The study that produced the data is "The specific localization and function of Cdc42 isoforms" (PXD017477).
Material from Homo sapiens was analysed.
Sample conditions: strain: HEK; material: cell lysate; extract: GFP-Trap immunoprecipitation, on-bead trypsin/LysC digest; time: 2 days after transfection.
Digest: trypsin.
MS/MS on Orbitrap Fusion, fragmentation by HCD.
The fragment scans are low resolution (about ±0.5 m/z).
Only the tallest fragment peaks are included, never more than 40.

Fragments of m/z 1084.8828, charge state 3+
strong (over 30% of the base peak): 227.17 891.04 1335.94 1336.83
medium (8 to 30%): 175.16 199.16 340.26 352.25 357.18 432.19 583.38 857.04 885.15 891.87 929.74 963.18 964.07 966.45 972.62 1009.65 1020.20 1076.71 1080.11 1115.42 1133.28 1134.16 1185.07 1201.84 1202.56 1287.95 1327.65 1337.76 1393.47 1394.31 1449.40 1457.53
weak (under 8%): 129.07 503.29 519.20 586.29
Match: LLLQDPGNHLINMTSSTTLNLSADRDAGER
Assignment confidence: strong, 90%
Error: +1.9 ppm; Matched intensity: 58%; Cleavages seen: 12 of 29; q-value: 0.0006; Organism: Homo sapiens; Neutral mass: 3251.627 Da; Order not shown by the fragments: P6-N8, M13-D24, R25-D26, A27-E29
Ion assignments:
- y1, 175.16
- a2, 199.16
- b2, 227.17
- b3, 340.26
- y6^2, 352.25
- y4, 432.19
- b5, 583.38
- y25^3, 891.04
- y18^2, 963.18
- y28^3, 1009.65
- y19^2, 1020.20
- y20^2, 1076.71
- y21^2, 1133.28
- y22^2, 1201.84
- y25^2, 1335.94
- y26^2, 1393.47
- y27^2, 1457.53